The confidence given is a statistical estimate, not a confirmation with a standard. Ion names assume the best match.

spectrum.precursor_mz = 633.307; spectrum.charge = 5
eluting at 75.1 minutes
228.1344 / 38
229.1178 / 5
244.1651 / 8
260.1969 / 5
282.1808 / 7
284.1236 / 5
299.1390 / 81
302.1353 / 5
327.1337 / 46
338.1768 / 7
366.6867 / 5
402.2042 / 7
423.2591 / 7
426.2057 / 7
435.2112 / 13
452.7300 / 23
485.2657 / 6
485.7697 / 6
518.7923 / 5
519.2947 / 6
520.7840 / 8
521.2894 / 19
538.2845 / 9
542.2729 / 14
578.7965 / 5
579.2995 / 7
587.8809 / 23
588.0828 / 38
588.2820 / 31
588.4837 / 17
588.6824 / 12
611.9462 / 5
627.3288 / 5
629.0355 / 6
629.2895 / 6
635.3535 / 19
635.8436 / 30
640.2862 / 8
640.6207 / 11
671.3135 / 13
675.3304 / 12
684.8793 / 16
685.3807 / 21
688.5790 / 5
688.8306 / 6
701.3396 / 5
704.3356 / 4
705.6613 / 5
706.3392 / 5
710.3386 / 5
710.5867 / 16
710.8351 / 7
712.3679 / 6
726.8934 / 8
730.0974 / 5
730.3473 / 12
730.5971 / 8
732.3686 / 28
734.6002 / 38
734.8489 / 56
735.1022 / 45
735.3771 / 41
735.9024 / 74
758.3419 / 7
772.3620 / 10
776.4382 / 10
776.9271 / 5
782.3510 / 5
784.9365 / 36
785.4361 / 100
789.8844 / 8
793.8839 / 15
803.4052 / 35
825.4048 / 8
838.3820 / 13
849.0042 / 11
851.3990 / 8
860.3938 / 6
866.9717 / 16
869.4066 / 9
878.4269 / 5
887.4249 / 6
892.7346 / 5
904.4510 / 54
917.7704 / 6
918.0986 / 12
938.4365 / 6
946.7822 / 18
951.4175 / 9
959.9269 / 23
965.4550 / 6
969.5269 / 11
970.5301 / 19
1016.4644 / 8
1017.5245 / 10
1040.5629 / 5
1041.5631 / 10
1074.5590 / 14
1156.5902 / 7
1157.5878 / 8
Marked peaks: 228.1344 [b2+], 260.1969 [y2+], 338.1768 [y5++], 366.6867 [y6++], 402.2042 [y7++], 423.2591 [y3+], 452.7300 [y8++], 538.2845 [y4+], 587.8809 [y27^5], 588.0828 [y27^5 isotope], 588.2820 [y27^5 2nd isotope], 588.4837 [y27^5 3rd isotope], 712.3679 [b7+], 732.3686 [y6+], 793.8839 [y14++], 803.4052 [y7+], 887.4249 [y8-NH3+], 904.4510 [y8+], 917.7704 [y25+++], 918.0986 [y25+++ isotope], 946.7822 [y26+++], 1016.4644 [y18-NH3++], 1074.5590 [y10+]
Leading candidate: LNPSSGRPFSASC(cam)SKPDNWGITAGHDYLK
Confidence: confident
Modifications: carbamidomethylation on C13
Molecular formula: C138H208N40O44S
Calculated mass: 3161.4989 Da
Explained intensity: 26%
Bond coverage: 13 of 28
Protein's organism: Nematostella vectensis
Observed mass: 3161.499 Da

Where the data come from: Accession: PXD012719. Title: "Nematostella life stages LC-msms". The sample was obtained from Nematostella vectensis. Proteolysis was carried out with trypsin. Spectra were recorded on Q Exactive using HCD fragmentation.